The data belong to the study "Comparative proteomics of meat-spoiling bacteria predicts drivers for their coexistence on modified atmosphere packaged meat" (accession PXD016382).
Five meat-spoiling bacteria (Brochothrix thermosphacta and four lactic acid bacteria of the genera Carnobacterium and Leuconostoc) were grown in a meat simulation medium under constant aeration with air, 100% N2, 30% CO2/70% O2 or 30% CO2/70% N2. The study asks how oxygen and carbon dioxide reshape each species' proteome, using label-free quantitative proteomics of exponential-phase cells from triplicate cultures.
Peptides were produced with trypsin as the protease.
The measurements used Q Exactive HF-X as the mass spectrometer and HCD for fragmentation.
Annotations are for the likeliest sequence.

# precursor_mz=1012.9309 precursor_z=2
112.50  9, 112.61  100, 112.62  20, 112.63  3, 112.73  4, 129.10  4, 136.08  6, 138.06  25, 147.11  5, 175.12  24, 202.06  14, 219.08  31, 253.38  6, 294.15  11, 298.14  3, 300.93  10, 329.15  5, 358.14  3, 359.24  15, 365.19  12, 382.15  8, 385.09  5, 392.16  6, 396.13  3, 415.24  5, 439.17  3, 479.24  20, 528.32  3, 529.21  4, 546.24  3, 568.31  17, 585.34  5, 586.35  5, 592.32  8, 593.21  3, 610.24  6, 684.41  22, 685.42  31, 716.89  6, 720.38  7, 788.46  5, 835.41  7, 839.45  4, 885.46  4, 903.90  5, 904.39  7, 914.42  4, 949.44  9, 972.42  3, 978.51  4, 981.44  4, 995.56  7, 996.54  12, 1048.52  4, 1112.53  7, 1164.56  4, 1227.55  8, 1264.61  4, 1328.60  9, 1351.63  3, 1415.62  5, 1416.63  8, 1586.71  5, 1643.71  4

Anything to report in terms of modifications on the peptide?
Yes, as follows: oxidation on M2 and oxidation on M17.

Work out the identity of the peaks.
y1 = 147.11 | y2 = 294.15 | y3 = 365.19 | y4 = 479.24 | y5 = 592.32 | y6 = 720.38 | y7 = 835.41 | y8 = 949.44 | y9 = 1112.53 | y10 = 1227.55 | y11 = 1328.60 | y12 = 1415.62 | y14 = 1586.71 | y15 = 1643.71 | y16(2+) = 903.90 | b2 = 219.08 | b3 = 382.15 | b4 = 439.17 | b6 = 610.24 | y1-18 = 129.10 | y4-64 = 415.24 | y5-64 = 528.32 | y8-64 = 885.46 | y9-64 = 1048.52 | y12-64 = 1351.63 | b6-64 = 546.24 | b6-17 = 593.21 | int YGGN = 392.16 | imm Y = 136.08 | y16(2+)+i = 904.39 | y12+i = 1416.63

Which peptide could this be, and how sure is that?
  AM(+15.99)YGGNSTDYNDQLNAM(+15.99)K (confident)

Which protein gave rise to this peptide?
LysM peptidoglycan-binding domain-containing protein (KII88_00600, A0AB35FXH7, Leuconostoc gelidum), residues 166 to 183; it is shared, with other genes numbering 1.